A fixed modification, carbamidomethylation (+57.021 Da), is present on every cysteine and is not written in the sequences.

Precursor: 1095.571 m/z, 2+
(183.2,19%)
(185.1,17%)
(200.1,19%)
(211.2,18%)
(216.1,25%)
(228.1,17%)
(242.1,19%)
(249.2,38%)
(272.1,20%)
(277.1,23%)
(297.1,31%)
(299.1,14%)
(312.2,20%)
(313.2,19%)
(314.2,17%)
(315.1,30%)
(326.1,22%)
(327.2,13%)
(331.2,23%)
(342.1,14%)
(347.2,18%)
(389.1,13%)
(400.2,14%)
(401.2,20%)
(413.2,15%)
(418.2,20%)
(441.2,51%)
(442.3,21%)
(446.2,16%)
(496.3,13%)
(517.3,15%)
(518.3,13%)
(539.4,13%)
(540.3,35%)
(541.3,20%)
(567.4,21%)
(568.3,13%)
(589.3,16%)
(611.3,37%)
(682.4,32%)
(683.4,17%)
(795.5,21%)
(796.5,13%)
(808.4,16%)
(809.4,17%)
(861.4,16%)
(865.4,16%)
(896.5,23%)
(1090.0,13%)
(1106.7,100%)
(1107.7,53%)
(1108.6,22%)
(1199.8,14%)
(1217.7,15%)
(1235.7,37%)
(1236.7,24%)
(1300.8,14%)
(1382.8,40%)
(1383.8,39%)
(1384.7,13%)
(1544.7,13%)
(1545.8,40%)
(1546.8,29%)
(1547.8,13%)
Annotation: y2 +SK[Label:13C(6)15N(2)] (242.1), y3 +A (313.2), y5 +GA (441.2), y6 +V (540.3), y7 +A (611.3), y8 +A (682.4), y9 +L (795.5), y10 +T (896.5), y12 +PL (1106.7), y13 +E (1235.7), y14 +F (1382.8), y15 +Y (1545.8), b3 +VSQ (315.1), b4 +M (446.2), b5 +A (517.3), b7 +QY (808.4), y13-18 (1217.7), b3-18 (297.1), a4 (418.2), y5 iso1 (442.3), y8 iso1 (683.4), y9 iso1 (796.5), y12 iso1 (1107.7), y13 iso1 (1236.7), y14 iso1 (1383.8), y15 iso1 (1546.8)
Sequences that fit:
#1 VSQMAQYFEPLTLAAVGAASK[Label:13C(6)15N(2)] (prob. 0.99)
Modified residues: a heavy SILAC label on K21
Chemical formula: C92[13C]6H156N22[15N]2O30S
Monoisotopic mass: 2189.1282 Da
Intensity explained: 55%
Cleavages seen: 15 of 20
Observed mass: 2189.127 Da

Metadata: The analysed material came from Homo sapiens. The mass spectrometer was Orbitrap Fusion. MS2 resolution: low (0.5 m/z tolerance).